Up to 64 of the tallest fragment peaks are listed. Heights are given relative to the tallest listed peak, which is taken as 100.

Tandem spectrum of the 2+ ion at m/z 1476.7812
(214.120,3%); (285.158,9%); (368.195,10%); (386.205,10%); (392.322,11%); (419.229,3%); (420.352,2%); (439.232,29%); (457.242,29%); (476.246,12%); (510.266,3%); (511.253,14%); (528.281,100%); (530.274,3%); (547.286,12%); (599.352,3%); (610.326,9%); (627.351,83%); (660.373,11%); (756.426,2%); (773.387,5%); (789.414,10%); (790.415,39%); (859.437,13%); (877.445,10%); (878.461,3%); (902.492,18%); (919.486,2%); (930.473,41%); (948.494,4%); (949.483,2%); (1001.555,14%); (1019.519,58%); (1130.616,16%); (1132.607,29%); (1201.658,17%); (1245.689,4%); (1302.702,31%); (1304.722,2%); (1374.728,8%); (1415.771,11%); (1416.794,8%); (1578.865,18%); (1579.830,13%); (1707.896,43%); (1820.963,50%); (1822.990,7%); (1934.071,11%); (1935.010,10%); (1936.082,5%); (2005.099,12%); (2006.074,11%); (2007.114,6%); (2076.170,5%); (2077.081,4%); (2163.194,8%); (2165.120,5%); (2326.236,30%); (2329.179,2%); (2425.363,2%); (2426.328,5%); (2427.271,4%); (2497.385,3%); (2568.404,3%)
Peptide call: [+57.0215]-VGATAAVYSAAILEYLTAEVLELAGNASK
Conf.: likely
Neutral mass: 2951.548 Da
Annotated peaks: 419.23 (y4); 476.25 (y5); 547.29 (y6); 660.37 (y7); 789.41 (y8); 902.49 (y9); 1001.56 (y10); 1130.62 (y11); 1201.66 (y12); 1302.70 (y13); 1415.77 (y14); 1578.87 (y15); 1707.90 (y16); 1820.96 (y17); 1934.07 (y18); 2005.10 (y19); 2076.17 (y20); 2163.19 (y21); 2326.24 (y22); 214.12 (b2); 285.16 (b3); 386.21 (b4); 457.24 (b5); 528.28 (b6); 627.35 (b7); 790.42 (b8); 877.45 (b9); 948.49 (b10); 1019.52 (b11); 1132.61 (b12); 1245.69 (b13); 1374.73 (b14); 1822.99 (b18); 368.20 (b4-H2O); 439.23 (b5-H2O); 510.27 (b6-H2O); 859.44 (b9-H2O); 930.47 (b10-H2O); 599.35 (a7)

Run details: Sample organism: Homo sapiens. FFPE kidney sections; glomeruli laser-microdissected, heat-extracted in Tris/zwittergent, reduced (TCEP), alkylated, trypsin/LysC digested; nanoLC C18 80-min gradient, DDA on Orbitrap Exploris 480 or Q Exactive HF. Conditions of this sample: material: laser-microdissected glomeruli (FFPE kidney biopsy); clinical group: C3 glomerulonephritis. Digestion: trypsin.